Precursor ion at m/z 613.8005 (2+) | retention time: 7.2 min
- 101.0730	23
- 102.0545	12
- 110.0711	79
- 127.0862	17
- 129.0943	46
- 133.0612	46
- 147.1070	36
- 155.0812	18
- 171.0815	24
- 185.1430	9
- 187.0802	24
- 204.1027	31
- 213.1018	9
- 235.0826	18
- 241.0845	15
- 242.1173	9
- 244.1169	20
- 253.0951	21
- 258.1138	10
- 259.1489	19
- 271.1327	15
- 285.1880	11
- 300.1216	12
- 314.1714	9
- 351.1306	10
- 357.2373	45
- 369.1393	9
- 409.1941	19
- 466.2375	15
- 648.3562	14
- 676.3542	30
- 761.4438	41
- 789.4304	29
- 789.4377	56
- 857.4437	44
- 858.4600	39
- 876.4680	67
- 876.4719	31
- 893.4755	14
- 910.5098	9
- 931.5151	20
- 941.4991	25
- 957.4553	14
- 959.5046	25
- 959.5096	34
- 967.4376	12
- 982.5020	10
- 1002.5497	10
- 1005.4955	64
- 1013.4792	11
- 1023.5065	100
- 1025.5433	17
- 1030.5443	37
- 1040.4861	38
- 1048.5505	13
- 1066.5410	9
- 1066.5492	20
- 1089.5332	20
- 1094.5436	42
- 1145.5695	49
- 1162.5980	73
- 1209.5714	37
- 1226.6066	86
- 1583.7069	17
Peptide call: HDRPGLLSM[+15.9949]AN, probability 0.99
PTMs: oxidation on M9
Calculated monoisotopic mass: 1225.5874 Da
Backbone bonds with an ion: 8 of 10
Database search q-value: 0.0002
Precursor neutral mass: 1225.586 Da
Order not fixed by the main ion series: P4-L6
Peak assignments: Imm-H (110.0711), y1 (133.0612), b2-H2O (235.0826), b2 (253.0951), y3 (351.1306), b3 (409.1941), a6 (648.3562), b6 (676.3542), a7 (761.4438), b7 (789.4377), b8-H2O (858.4600), b8 (876.4680), y9-CH4SO (910.5098), b9-CH4SO (959.5096), b9-H2O (1005.4955), b9 (1023.5065), y10-CH4SO (1025.5433), b10-CH4SO (1030.5443), a10 (1066.5492), y10 (1089.5332), b10 (1094.5436)

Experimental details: Cleavage enzyme: trypsin.